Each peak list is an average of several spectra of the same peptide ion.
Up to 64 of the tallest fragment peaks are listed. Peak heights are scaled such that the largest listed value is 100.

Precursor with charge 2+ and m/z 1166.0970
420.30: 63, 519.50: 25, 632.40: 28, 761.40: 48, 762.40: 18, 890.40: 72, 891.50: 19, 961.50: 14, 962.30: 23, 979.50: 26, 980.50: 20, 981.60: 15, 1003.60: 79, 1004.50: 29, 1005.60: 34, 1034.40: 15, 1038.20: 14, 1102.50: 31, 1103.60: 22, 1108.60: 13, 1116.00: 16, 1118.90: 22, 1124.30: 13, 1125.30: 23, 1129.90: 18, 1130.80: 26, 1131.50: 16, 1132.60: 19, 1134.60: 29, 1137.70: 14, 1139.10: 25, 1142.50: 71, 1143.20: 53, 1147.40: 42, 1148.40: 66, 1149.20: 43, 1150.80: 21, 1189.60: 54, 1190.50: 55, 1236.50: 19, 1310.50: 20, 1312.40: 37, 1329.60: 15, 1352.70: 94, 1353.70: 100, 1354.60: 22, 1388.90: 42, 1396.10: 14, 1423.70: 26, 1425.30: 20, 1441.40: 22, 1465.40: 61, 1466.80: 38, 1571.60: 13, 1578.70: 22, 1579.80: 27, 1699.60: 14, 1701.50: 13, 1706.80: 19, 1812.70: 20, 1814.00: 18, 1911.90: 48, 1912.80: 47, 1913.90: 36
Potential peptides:
- YGFQEQLLYSVLEELVSTGR [very high]
Molecular formula: C106H163N25O34
Bond coverage: 10 of 19
Protein: E3 UFM1-protein ligase 1 (Ufl1, B2GV24)
Protein positions: 210-229
Species: Rattus norvegicus
Order taken from the database: Y1-E5, L15-V16, S17-R20
Annotation: {"420.30": "y_4", "632.40": "y_6", "761.40": "y_7", "890.40": "y_8", "1003.60": "y_9", "1102.50": "y_10", "1189.60": "y_11", "1352.70": "y_12", "1578.70": "y_14", "1706.80": "y_15", "979.50": "b_8", "1142.50": "b_9", "1911.90": "b_16", "961.50": "b_8-H2O", "962.30": "b_8-NH3", "1423.70": "b_12-H2O", "762.40": "y_7 M+1", "891.50": "y_8 M+1", "980.50": "b_8 M+1", "1004.50": "y_9 M+1", "1103.60": "y_10 M+1", "1353.70": "y_12 M+1", "1579.80": "y_14 M+1", "1912.80": "b_16 M+1"}

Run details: Source organism: Rattus norvegicus. Peptides were fragmented with CID. MS2 resolution: low (0.5 m/z tolerance).